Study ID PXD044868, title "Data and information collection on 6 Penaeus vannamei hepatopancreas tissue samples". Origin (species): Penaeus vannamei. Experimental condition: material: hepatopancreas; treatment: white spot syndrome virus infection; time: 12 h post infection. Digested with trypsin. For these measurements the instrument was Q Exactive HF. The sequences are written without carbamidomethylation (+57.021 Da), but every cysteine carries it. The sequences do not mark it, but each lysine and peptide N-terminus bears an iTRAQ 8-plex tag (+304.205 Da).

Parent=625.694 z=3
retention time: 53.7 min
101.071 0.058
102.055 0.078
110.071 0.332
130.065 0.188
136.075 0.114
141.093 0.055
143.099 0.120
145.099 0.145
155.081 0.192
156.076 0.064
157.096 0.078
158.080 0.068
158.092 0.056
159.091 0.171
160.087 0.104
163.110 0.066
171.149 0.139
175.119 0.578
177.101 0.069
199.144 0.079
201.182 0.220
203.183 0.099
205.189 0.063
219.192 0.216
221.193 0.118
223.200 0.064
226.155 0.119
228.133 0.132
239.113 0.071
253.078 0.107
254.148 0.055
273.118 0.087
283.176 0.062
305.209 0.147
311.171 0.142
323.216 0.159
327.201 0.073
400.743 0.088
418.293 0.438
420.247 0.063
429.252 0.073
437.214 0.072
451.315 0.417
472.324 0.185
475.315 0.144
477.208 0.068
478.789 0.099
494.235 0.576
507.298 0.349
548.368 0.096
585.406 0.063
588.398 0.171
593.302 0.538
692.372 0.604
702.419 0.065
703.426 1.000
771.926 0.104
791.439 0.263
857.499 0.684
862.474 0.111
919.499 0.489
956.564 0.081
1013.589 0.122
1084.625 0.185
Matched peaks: 155.08 (int(PG)) | 157.10 (int(GV)) | 158.09 (y1-NH3) | 171.15 (int(VV-CO)) | 175.12 (y1) | 199.14 (int(VV)) | 228.13 (int(VGA)) | 254.15 (int(PGV)) | 273.12 (y2-NH3) | 305.21 (cleaved tag) | 311.17 (int(PGVG)) | 327.20 (int(VGAV)) | 418.29 (b1) | 437.21 (y3) | 475.32 (b2) | 477.21 (y4-NH3) | 494.24 (y4) | 588.40 (b3) | 593.30 (y5) | 692.37 (y6) | 703.43 (b4) | 791.44 (y7) | 857.50 (b6) | 862.47 (y8) | 919.50 (y9) | 956.56 (b7) | 1013.59 (b8) | 1084.63 (b9)
First choice: LGLDPGVGAVVVGFDR
Est. probability: 99%
Other contenders: none in contention
Modified residues: only the fixed ones
Elemental formula: C78[13C]7H139N22[15N]O24
Theoretical neutral mass: 1874.0569 Da
Bonds covered: 13 of 15
Protein match: Phosphoglycolate phosphatase (C7M84_024263, A0A3R7Q051)
Measured neutral mass: 1874.060 Da
Residues the ladder does not order: P5-G6, F14-D15